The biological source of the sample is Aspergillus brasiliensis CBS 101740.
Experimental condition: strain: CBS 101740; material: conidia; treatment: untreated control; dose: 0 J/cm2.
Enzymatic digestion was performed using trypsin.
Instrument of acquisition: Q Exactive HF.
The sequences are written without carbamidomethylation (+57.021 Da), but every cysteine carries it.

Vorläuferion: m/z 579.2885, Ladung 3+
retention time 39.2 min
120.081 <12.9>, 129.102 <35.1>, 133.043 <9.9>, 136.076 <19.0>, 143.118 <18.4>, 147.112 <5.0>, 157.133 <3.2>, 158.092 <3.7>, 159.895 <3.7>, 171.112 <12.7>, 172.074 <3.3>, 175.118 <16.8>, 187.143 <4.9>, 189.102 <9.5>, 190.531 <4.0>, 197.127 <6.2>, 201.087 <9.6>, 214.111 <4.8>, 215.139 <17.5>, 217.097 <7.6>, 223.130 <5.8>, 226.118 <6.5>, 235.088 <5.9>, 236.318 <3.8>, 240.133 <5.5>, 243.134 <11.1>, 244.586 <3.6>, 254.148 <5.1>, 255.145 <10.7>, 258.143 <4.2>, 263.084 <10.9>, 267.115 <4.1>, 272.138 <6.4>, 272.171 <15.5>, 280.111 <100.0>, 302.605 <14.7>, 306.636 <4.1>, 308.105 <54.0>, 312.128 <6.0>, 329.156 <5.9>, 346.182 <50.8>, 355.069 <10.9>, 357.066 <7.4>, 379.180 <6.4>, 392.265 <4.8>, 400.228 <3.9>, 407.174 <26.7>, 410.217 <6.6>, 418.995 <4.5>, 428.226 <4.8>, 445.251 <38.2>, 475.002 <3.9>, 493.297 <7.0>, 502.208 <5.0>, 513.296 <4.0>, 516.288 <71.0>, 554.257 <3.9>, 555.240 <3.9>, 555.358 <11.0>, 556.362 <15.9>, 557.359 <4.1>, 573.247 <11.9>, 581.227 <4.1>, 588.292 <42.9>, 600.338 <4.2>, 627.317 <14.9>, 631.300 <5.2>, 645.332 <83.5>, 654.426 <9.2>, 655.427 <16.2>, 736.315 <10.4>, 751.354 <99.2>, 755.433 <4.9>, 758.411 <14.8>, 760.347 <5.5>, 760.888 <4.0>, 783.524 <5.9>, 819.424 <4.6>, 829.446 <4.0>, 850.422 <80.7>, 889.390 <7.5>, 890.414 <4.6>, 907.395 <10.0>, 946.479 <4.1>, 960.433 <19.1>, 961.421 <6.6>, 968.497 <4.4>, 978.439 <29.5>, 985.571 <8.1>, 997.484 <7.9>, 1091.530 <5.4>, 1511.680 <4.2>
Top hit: ELYKDEEAIEAVGNR [very high, 99%]
Mods: none
Molecular formula: C74H118N20O28
Calculated mass: 1734.8424 Da
Mass error: +0.7 ppm
Explained intensity: 35%
Cleavages seen: 8 of 14
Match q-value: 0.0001
From protein: Oxidoreductase molybdopterin-binding domain-containing protein (ASPBRDRAFT_173972, A0A1L9UNY7)
Location: 55-69
Observed mass: 1734.844 Da
Peak labels:
- y6, 645.33
- y5, 516.29
- y3, 346.18
- y4, 445.25
- b8, 978.44
- b8-H2O, 960.43
- immonium Y, 136.08
- a2, 215.14
- y1, 175.12
- y6-H2O, 627.32
- y7, 758.41
- b2, 243.13
- b7, 907.40
- b7-H2O, 889.39
- b8-NH3, 961.42
- y2-NH3, 272.14
- y3-NH3, 329.16
- y4++, 223.13
- b6-H2O, 760.35
- b9, 1091.53
- b5-H2O, 631.30
- y4-NH3, 428.23
- y8, 829.45
- y1-NH3, 158.09
Likely interfering peptide: GLSDKVGLLPR (2+, m/z 577.85): b2 171.11, b3 258.14, y2 272.17, y5 555.36, b6 600.34, y6 654.43